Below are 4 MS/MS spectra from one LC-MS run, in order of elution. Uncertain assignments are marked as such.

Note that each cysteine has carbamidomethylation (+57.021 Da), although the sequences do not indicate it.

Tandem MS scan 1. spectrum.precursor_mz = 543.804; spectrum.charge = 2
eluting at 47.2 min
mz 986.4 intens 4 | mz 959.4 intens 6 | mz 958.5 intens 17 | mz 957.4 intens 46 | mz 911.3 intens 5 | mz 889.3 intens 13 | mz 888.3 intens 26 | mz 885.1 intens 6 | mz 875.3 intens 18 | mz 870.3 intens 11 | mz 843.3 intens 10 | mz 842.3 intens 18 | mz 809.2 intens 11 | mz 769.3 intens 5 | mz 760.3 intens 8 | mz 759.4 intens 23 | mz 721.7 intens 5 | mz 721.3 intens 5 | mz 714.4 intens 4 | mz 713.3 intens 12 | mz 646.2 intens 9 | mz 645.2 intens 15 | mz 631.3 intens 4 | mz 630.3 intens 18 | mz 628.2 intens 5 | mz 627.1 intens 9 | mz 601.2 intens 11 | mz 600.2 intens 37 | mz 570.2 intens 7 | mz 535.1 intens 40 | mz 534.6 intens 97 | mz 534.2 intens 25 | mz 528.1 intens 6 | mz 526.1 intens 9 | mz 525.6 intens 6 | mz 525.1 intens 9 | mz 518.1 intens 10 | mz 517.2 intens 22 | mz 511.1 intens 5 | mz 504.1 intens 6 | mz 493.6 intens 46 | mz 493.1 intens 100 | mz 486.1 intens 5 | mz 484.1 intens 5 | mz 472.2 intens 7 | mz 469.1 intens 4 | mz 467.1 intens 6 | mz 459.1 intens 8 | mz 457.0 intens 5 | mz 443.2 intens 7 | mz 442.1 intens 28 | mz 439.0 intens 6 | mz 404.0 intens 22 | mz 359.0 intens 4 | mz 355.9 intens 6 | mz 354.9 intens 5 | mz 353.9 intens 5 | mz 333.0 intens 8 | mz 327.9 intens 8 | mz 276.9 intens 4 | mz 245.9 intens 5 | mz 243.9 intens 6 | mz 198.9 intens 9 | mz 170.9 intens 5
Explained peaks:
a2	170.9
b2	198.9
y2	245.9
b3	327.9
y3	333.0
y4	404.0
b4-H2O	439.0
b4	457.0
y9²⁺	493.1
y5	517.2
y5+i	518.1
precursor-H2O²⁺	534.6
b5	570.2
y6	630.3
y6+i	631.3
y7	759.4
y7+i	760.3
y8-H2O	870.3
y8	888.3
y8+i	889.3
Candidates, best first:
- TPEEIIASVK [95%]

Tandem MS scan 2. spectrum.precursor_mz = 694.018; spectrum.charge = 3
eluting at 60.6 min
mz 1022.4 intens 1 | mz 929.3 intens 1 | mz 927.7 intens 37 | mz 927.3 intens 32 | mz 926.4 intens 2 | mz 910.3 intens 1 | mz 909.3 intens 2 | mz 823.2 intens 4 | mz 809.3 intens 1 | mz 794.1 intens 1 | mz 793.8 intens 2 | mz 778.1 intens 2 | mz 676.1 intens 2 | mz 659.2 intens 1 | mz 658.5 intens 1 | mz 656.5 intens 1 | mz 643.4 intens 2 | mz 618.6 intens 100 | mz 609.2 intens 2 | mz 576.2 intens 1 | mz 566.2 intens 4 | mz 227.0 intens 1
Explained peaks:
y19³⁺	618.6
b17-H2O²⁺	823.2
y19²⁺	927.7
Candidates, best first:
- IIPGLMAVGEAGCASVHGANR [60%]

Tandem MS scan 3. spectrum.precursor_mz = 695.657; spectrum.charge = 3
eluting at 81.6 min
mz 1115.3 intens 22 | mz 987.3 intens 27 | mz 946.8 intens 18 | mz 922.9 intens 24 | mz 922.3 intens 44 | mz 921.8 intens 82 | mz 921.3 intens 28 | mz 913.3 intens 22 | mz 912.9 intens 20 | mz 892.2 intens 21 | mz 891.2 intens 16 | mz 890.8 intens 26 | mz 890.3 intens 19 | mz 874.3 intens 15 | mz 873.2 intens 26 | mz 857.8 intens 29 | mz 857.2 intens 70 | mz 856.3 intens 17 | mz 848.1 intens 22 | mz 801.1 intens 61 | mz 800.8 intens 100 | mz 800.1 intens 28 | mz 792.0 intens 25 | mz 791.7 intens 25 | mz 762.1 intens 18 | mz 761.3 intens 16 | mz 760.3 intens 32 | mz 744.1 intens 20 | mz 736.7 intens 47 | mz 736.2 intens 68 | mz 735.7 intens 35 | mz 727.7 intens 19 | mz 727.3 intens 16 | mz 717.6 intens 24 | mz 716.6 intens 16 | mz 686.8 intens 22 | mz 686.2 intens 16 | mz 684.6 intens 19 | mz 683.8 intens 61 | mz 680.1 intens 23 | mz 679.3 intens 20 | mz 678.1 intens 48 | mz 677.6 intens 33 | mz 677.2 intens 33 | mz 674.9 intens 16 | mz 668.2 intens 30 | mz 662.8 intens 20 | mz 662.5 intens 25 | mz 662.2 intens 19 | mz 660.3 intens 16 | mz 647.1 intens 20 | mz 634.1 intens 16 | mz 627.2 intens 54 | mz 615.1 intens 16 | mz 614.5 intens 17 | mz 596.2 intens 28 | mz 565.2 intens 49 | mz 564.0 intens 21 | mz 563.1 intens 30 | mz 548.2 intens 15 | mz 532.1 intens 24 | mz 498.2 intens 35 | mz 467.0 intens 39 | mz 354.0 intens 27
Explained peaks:
b3-H2O	354.0
y4	563.1
b5-H2O	596.2
y10²⁺	614.5
y5	634.1
y12²⁺	736.2
y13²⁺	800.8
b7 or y14²⁺	857.2
b15-H2O²⁺	890.3
y15²⁺	921.8
Candidates, best first:
- EIELEDKFENM(ox)GAQM(ox)LR [80%]

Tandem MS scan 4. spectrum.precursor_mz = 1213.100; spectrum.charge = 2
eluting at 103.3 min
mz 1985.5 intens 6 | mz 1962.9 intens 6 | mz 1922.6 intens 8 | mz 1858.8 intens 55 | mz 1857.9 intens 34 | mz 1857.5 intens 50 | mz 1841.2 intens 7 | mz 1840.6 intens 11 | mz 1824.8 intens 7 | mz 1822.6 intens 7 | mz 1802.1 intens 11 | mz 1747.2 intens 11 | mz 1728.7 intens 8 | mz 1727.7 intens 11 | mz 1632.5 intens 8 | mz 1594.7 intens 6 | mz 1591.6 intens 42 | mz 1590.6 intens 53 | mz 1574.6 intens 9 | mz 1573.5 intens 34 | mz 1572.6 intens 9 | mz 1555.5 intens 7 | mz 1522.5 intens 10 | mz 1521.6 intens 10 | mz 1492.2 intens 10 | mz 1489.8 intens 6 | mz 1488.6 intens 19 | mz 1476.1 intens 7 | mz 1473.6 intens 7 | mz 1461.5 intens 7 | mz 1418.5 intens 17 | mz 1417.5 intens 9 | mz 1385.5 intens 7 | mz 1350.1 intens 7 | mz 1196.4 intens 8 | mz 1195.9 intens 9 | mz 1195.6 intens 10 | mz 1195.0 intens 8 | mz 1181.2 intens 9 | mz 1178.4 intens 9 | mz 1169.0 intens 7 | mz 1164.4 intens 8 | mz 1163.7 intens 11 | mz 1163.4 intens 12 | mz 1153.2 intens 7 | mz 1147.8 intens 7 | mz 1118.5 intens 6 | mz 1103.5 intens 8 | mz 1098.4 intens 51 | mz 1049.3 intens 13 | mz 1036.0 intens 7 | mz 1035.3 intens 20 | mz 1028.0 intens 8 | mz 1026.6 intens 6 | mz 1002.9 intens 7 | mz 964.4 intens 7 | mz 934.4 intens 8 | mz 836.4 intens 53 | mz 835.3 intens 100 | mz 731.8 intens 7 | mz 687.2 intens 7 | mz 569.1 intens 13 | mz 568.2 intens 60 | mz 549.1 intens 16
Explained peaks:
y6	568.2
y6+i	569.1
y9	835.3
y9+i	836.4
y10	934.4
y23²⁺	1147.8
y12	1163.7
b14-H2O	1473.6
y16	1521.6
y16+i	1522.5
b15-H2O	1572.6
b15-NH3	1573.5
b15-NH3+i	1574.6
b15	1590.6
b15+i	1591.6
b17-NH3	1727.7
b17-NH3+i	1728.7
y19	1824.8
b18-NH3	1840.6
b18	1857.5
Candidates, best first:
- MIDLQAMTGDSVDNVPGIPGIGPK [80%]

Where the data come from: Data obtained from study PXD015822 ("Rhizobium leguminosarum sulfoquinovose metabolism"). Sample species: Rhizobium cf. leguminosarum. Recorded for this sample: material: whole cell lysate; treatment: sulfoquinovose. Protein cleavage by trypsin. Spectra from LTQ Orbitrap Elite, fragmentation method CID. Fragment m/z values are accurate only to about 0.5.